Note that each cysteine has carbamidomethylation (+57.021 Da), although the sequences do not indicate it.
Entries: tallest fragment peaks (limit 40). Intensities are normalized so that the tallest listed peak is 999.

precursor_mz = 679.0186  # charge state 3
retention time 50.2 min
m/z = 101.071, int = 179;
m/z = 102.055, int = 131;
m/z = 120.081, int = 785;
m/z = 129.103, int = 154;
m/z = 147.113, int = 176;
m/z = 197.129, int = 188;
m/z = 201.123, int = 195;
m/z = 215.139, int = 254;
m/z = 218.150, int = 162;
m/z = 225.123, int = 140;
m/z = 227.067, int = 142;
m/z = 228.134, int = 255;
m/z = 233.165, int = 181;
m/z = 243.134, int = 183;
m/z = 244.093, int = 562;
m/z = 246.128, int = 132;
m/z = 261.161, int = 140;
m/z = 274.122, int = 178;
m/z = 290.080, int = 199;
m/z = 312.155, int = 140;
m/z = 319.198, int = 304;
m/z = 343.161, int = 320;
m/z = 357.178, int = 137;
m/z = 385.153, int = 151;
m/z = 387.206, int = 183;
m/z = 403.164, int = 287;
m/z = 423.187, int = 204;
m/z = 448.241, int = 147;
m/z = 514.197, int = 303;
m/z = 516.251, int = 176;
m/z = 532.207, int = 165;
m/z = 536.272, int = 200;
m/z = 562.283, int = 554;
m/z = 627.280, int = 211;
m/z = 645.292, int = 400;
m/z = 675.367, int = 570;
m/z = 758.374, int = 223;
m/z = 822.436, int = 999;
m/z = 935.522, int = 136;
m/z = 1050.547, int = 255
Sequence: ELECLIVQDIFLNETAK (98%)
Neutral mass: 2034.034 Da
Order not shown by the fragments: E1-L2, E3-C4, V7-Q8
Fragment annotation:
147.113: y1
218.150: y2
319.198: y3
448.241: y4
562.283: y5
675.367: y6
822.436: y7
935.522: y8
1050.547: y9
243.134: b2
532.207: b4
645.292: b5
758.374: b6
129.103: y1-H2O
201.123: y2-NH3
225.123: b2-H2O
514.197: b4-H2O
627.280: b5-H2O
102.055: a1
215.139: a2
228.134: internal-VQ
233.165: internal-IF-CO
244.093: internal-QD
246.128: internal-CL-CO
261.161: internal-IF
274.122: internal-CL
290.080: internal-EC
343.161: internal-VQD
357.178: internal-QDI
385.153: internal-LEC-H2O
387.206: internal-CLI
403.164: internal-LEC
516.251: internal-LECL
101.071: Imm-Q
120.081: Imm-F

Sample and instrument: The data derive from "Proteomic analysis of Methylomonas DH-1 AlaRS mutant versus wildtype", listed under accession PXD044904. The sample was obtained from Methylomonas sp. Experimental condition: strain: DH-1; material: cells; medium: nitrate mineral salts medium with 20% methane. Proteins were digested with trypsin. Instrument: Q Exactive Plus, HCD.